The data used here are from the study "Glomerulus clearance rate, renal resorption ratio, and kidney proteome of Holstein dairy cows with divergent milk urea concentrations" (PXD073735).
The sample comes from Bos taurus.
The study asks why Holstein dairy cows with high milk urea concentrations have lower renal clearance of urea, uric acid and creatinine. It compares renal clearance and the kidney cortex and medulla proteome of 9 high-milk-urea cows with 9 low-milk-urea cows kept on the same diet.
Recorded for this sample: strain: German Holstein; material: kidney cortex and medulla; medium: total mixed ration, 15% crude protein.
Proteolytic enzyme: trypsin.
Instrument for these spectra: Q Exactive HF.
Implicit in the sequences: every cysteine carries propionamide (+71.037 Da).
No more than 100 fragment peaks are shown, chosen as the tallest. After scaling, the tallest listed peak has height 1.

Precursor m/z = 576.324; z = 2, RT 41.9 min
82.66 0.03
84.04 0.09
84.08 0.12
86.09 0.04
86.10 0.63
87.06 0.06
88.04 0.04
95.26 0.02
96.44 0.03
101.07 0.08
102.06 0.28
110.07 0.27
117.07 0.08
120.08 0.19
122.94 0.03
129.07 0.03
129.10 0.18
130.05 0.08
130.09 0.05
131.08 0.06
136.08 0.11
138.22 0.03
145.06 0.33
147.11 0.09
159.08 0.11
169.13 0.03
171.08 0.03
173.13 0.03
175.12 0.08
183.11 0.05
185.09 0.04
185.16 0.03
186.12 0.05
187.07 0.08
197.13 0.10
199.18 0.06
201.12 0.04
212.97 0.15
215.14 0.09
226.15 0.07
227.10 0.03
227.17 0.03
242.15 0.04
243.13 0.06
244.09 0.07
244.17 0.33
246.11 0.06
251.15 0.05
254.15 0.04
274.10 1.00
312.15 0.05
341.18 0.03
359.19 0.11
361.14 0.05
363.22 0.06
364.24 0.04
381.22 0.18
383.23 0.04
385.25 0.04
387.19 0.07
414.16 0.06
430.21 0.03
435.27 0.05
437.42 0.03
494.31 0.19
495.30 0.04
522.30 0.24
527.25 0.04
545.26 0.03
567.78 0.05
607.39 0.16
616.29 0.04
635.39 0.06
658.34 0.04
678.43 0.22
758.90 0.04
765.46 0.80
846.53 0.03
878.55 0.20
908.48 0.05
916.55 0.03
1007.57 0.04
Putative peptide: SGEISAIIHPK
Confidence: 0.99
Not ruled out: none close
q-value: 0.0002
Measured neutral mass: 1150.633 Da
Specificity: one end was not made by the enzyme
Residues whose order the peaks leave open: S1-G2
Annotated peaks: 84.04 -> imm. E-18, 84.08 -> imm. K-17, 86.10 -> imm. L/I, 102.06 -> imm. E, 110.07 -> imm. H, 117.07 -> a2, 129.10 -> y1-18, 130.09 -> y1-17, 131.08 -> int(SA-28), 145.06 -> b2, 147.11 -> y1, 159.08 -> int(SA), 173.13 -> int(IS-28), 183.11 -> int(IS-18), 187.07 -> int(GE), 199.18 -> int(II-28), 201.12 -> int(IS), 215.14 -> int(EI-28), 226.15 -> y2-18, 227.17 -> int(II), 243.13 -> int(EI), 244.17 -> y2, 246.11 -> a3, 251.15 -> int(IH), 274.10 -> b3, 359.19 -> a4, 363.22 -> y3-18, 364.24 -> int(IIH), 381.22 -> y3, 383.23 -> y7(2+), 387.19 -> b4, 435.27 -> int(AIIH), 494.31 -> y4, 527.25 -> b6-18, 545.26 -> b6, 607.39 -> y5, 658.34 -> b7, 678.43 -> y6, 765.46 -> y7, 878.55 -> y8, 908.48 -> b9